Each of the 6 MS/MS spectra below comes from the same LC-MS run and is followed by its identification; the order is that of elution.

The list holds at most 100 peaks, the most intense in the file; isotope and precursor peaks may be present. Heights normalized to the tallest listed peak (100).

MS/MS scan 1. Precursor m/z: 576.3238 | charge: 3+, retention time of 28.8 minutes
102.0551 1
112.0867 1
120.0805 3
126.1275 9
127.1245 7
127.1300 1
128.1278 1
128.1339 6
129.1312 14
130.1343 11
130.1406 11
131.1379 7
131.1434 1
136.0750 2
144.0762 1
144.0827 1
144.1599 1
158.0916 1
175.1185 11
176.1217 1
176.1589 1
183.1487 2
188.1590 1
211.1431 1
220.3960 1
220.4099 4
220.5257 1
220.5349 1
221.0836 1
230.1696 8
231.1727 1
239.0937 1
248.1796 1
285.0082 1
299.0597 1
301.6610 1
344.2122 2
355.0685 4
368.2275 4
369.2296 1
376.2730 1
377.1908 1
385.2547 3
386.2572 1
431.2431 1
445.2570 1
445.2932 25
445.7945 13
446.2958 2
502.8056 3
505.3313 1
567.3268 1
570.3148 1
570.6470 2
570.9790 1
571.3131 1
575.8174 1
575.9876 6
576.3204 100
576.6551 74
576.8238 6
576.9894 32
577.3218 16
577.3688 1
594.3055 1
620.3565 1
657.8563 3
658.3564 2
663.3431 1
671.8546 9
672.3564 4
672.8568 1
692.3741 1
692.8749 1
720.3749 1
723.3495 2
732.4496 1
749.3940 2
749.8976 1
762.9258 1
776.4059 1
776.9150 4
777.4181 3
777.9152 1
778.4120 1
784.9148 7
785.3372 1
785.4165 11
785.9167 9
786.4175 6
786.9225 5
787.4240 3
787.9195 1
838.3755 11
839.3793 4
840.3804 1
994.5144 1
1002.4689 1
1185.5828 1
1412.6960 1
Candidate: (tmt)-NSYEDFK(tmt)PLR, probability 99%
Calculated mass: 1725.9456 Da; Residues whose order the peaks leave open: F6-K7
Marked peaks:
  175.1185 y1
  385.2547 y3
  445.2932 y5^2+
  502.8056 y6^2+
  567.3268 y7^2+
  692.3741 y9^2+
  344.2122 b1
  431.2431 b2
  594.3055 b3
  723.3495 b4
  838.3755 b5
  671.8546 b7^2+
  720.3749 b8^2+
  776.9150 b9^2+
  158.0916 y1-NH3
  368.2275 y3-NH3
  663.3431 b7-NH3^2+
  570.3148 precursor-H2O^3+
  570.6470 precursor-NH3^3+
  576.3204 precursor^3+
  183.1487 PL-CO internal
  211.1431 PL internal
  505.3313 FK(tmt) internal
  620.3565 DFK(tmt) internal
  102.0551 E immonium
  112.0867 R-NH3 immonium
  120.0805 F immonium
  136.0750 Y immonium
  230.1696 intact tag
  126.1275 reporter ion
  127.1245 reporter ion
  127.1300 reporter ion
  128.1278 reporter ion
  128.1339 reporter ion
  129.1312 reporter ion
  130.1343 reporter ion
  130.1406 reporter ion
  131.1379 reporter ion
  131.1434 reporter ion
  176.1217 y1 iso1
  231.1727 intact tag iso1
  369.2296 y3-NH3 iso1
  386.2572 y3 iso1
  445.7945 y5^2+ iso1
  446.2958 y5^2+ iso2
  570.9790 precursor-NH3^3+ iso1
  571.3131 precursor-NH3^3+ iso2
  576.6551 precursor^3+ iso1
  576.9894 precursor^3+ iso2
  577.3218 precursor^3+ iso3
  672.3564 b7^2+ iso1
  672.8568 b7^2+ iso2
  692.8749 y9^2+ iso1
  777.4181 b9^2+ iso1
  777.9152 b9^2+ iso2
  778.4120 b9^2+ iso3
  839.3793 b5 iso1
  840.3804 b5 iso2

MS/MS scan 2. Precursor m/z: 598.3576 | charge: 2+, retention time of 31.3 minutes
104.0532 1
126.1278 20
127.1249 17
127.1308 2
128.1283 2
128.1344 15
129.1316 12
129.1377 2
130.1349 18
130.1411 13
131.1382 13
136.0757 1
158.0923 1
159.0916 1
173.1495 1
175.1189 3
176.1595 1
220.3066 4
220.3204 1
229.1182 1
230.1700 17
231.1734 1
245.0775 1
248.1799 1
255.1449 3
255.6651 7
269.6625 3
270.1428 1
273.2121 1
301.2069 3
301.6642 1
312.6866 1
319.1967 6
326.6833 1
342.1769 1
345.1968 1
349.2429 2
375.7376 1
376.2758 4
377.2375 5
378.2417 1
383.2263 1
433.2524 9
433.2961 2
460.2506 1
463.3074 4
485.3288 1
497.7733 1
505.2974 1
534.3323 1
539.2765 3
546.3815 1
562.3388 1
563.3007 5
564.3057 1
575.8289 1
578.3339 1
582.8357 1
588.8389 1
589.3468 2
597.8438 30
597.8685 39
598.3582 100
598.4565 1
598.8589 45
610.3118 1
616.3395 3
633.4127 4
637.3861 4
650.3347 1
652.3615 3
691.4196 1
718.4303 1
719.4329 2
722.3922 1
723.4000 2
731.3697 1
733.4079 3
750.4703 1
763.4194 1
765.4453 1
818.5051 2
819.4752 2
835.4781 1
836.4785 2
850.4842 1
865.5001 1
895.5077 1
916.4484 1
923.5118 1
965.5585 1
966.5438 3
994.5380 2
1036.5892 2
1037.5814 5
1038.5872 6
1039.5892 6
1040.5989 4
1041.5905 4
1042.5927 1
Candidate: (tmt)-AFDSLGK(tmt), probability 90%
Calculated mass: 1194.7014 Da; Residues whose order the peaks leave open: F2-D3
Marked peaks:
  376.2758 y1
  433.2961 y2
  546.3815 y3
  633.4127 y4
  895.5077 y6
  301.2069 b1
  563.3007 b3
  650.3347 b4
  763.4194 b5
  273.2121 a1
  589.3468 precursor-H2O^2+
  598.3582 precursor^2+
  230.1700 intact tag
  126.1278 reporter ion
  127.1249 reporter ion
  127.1308 reporter ion
  128.1283 reporter ion
  128.1344 reporter ion
  129.1316 reporter ion
  129.1377 reporter ion
  130.1349 reporter ion
  130.1411 reporter ion
  131.1382 reporter ion
  231.1734 intact tag iso1
  564.3057 b3 iso1
  598.8589 precursor^2+ iso1
Probably mixed in: (tmt)-HGDILLNADGVEVGR, charge 3, m/z 598.66; its peaks: y1 175.1189, y4 460.2506, b3 539.2765, y6 616.3395, b4 652.3615, y7 731.3697, b5 765.4453, y9 916.4484

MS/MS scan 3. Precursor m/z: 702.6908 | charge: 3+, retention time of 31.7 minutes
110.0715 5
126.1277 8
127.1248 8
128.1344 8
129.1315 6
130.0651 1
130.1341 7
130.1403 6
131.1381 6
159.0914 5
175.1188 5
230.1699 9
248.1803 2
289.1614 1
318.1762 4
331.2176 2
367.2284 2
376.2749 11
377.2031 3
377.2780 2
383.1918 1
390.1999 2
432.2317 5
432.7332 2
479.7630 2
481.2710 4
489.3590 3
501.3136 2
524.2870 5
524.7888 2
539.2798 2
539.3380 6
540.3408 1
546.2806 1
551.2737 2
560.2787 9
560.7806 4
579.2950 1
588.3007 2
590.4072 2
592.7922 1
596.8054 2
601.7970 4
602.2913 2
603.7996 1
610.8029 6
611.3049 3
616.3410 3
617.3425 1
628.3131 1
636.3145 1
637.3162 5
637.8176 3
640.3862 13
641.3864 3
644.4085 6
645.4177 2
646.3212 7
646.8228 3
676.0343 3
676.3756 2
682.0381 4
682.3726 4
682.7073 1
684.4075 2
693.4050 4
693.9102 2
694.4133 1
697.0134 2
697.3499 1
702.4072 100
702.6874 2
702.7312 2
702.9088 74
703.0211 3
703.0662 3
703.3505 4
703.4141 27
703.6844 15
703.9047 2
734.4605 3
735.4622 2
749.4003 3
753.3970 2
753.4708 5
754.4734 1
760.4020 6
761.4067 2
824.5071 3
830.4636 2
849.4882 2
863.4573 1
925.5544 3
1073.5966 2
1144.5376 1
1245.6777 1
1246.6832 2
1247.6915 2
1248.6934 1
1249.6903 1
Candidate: (tmt)-HNPGIDVDEFHDVINR, probability 99%
Calculated mass: 2105.0493 Da; Residues whose order the peaks leave open: P3-G4, I5-D6, V13-I14
Marked peaks:
  175.1188 y1
  289.1614 y2
  501.3136 y4
  616.3410 y5
  753.3970 y6
  377.2031 y6^2+
  1144.5376 y9
  367.2284 b1
  481.2710 b2
  318.1762 b4^2+
  863.4573 b6
  432.2317 b6^2+
  539.2798 b8^2+
  603.7996 b9^2+
  697.0134 precursor-NH3^3+
  702.6874 precursor^3+
  383.1918 PGID internal
  110.0715 H immonium
  230.1699 intact tag
  126.1277 reporter ion
  127.1248 reporter ion
  128.1344 reporter ion
  129.1315 reporter ion
  130.1341 reporter ion
  130.1403 reporter ion
  131.1381 reporter ion
  432.7332 b6^2+ iso1
  617.3425 y5 iso1
  697.3499 precursor-NH3^3+ iso1
  703.0211 precursor^3+ iso1
  703.3505 precursor^3+ iso2
Probably mixed in: (tmt)-C(cam)PTSC(cam)M(ox)SWDGSTLK(tmt), charge 3, m/z 702.00; its peaks: y1 376.2749, y2 489.3590, b3 588.3007, y3 590.4072, y5 734.4605, y6 849.4882

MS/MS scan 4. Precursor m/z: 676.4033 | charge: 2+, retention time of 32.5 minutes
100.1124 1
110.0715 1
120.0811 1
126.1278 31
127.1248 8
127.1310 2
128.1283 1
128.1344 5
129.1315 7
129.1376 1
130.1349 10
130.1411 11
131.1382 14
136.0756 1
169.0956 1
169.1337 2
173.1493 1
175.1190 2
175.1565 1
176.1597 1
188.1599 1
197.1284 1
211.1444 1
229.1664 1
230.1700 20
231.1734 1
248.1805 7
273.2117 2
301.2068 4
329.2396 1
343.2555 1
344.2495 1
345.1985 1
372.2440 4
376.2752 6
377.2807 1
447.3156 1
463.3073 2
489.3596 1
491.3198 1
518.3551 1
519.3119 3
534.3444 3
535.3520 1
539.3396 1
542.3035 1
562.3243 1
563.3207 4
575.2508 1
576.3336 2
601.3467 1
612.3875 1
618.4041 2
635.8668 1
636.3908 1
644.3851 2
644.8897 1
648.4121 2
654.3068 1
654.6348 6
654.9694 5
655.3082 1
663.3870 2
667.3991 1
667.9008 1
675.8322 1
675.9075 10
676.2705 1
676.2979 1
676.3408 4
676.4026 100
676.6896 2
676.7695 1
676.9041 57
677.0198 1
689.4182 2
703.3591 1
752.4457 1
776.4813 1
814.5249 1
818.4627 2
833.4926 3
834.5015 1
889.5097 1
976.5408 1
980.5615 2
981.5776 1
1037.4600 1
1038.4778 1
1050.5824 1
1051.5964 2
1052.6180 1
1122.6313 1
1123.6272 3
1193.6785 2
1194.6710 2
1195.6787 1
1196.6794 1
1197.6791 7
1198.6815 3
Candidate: (tmt)-AAFGIEASK(tmt), probability 99%
Calculated mass: 1350.7913 Da; Residues whose order the peaks leave open: none
Marked peaks:
  376.2752 y1
  463.3073 y2
  534.3444 y3
  663.3870 y4
  833.4926 y6
  980.5615 y7
  1051.5964 y8
  301.2068 b1
  372.2440 b2
  519.3119 b3
  576.3336 b4
  689.4182 b5
  818.4627 b6
  273.2117 a1
  344.2495 a2
  491.3198 a3
  667.3991 precursor-H2O^2+
  676.4026 precursor^2+
  120.0811 F immonium
  230.1700 intact tag
  126.1278 reporter ion
  127.1248 reporter ion
  127.1310 reporter ion
  128.1283 reporter ion
  128.1344 reporter ion
  129.1315 reporter ion
  129.1376 reporter ion
  130.1349 reporter ion
  130.1411 reporter ion
  131.1382 reporter ion
  231.1734 intact tag iso1
  377.2807 y1 iso1
  535.3520 y3 iso1
  667.9008 precursor-H2O^2+ iso1
  676.9041 precursor^2+ iso1
  834.5015 y6 iso1

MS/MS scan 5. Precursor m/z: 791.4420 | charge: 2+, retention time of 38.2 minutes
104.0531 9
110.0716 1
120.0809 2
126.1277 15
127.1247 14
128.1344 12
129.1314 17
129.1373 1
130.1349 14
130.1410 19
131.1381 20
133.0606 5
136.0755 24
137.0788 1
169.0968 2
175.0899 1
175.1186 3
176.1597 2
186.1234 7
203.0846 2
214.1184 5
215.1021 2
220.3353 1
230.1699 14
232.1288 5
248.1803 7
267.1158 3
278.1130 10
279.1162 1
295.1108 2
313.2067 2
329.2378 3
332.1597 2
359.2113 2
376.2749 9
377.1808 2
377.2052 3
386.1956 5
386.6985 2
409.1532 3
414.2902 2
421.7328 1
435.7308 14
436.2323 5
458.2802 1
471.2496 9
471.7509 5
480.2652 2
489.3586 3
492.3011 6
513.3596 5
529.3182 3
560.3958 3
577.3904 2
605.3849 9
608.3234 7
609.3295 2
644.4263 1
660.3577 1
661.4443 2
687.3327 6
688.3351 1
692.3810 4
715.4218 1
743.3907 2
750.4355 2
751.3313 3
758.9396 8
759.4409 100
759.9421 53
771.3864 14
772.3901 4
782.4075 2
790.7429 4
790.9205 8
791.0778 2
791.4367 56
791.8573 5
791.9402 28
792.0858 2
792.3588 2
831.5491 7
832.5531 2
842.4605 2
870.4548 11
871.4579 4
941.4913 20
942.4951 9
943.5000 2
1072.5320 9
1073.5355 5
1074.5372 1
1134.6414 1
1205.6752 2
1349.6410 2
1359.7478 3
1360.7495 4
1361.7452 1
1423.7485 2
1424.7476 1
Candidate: (tmt)-M(ox)AGMDGLTALK(tmt), probability 90%
Calculated mass: 1580.8672 Da; Residues whose order the peaks leave open: G3-D5, G6-L7
Marked peaks:
  376.2749 y1
  489.3586 y2
  560.3958 y3
  661.4443 y4
  831.5491 y6
  1134.6414 y9
  1205.6752 y10
  377.2052 b1
  751.3313 b5
  687.3327 b5-CH4SO
  759.4409 precursor-CH4SO^2+
  791.4367 precursor^2+
  104.0531 M immonium
  230.1699 intact tag
  126.1277 reporter ion
  127.1247 reporter ion
  128.1344 reporter ion
  129.1314 reporter ion
  129.1373 reporter ion
  130.1349 reporter ion
  130.1410 reporter ion
  131.1381 reporter ion
  688.3351 b5-CH4SO iso1
  759.9421 precursor-CH4SO^2+ iso1
  791.9402 precursor^2+ iso1
  832.5531 y6 iso1

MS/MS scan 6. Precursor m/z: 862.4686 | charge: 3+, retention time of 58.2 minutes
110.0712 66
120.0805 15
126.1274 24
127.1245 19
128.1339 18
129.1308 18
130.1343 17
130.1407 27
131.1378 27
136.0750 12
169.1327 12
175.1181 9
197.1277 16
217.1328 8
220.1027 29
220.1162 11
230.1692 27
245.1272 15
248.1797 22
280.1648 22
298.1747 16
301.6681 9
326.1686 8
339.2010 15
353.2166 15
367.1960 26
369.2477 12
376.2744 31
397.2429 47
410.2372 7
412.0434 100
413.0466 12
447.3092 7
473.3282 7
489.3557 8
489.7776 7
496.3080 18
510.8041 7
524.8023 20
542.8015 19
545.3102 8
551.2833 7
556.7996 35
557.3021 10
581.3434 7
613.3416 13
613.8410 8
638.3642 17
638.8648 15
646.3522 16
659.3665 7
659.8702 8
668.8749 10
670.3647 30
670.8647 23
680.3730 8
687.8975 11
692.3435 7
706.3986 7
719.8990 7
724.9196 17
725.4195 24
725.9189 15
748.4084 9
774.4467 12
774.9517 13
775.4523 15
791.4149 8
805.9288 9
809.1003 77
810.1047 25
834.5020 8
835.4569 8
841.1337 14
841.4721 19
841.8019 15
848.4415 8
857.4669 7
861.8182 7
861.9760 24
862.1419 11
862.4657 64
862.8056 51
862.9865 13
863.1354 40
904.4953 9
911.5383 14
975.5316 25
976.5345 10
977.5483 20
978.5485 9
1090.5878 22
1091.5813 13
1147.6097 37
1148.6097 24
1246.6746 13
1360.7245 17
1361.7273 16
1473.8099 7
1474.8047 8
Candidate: (tmt)-TVDM(ox)VLAHLNVGPEALFSTLGR, probability 99%
Calculated mass: 2584.3886 Da; Residues whose order the peaks leave open: T1-D3, P13-L16, F17-G21
Marked peaks:
  175.1181 y1
  680.3730 y6
  1090.5878 y10
  1147.6097 y11
  1246.6746 y12
  1360.7245 y13
  1473.8099 y14
  805.9288 y15^2+
  545.3102 b3
  692.3435 b4
  791.4149 b5
  904.4953 b6
  975.5316 b7
  556.7996 b8^2+
  613.3416 b9^2+
  670.3647 b10^2+
  719.8990 b11^2+
  748.4084 b12^2+
  775.4523 y7-H2O
  911.5383 b7-CH4SO
  841.1337 precursor-CH4SO^3+
  862.4657 precursor^3+
  110.0712 H immonium
  120.0805 F immonium
  230.1692 intact tag
  126.1274 reporter ion
  127.1245 reporter ion
  128.1339 reporter ion
  129.1308 reporter ion
  130.1343 reporter ion
  130.1407 reporter ion
  131.1378 reporter ion
  557.3021 b8^2+ iso1
  613.8410 b9^2+ iso1
  670.8647 b10^2+ iso1
  841.4721 precursor-CH4SO^3+ iso1
  841.8019 precursor-CH4SO^3+ iso2
  862.8056 precursor^3+ iso1
  863.1354 precursor^3+ iso2
  976.5345 b7 iso1
  1148.6097 y11 iso1
  1361.7273 y13 iso1
  1474.8047 y14 iso1

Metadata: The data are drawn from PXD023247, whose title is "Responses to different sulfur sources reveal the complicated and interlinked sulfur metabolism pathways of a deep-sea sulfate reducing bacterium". Sample source (organism): Oceanidesulfovibrio marinus. Enzyme used for proteolysis: trypsin. The instrument was Q Exactive Plus, and the fragmentation method was HCD.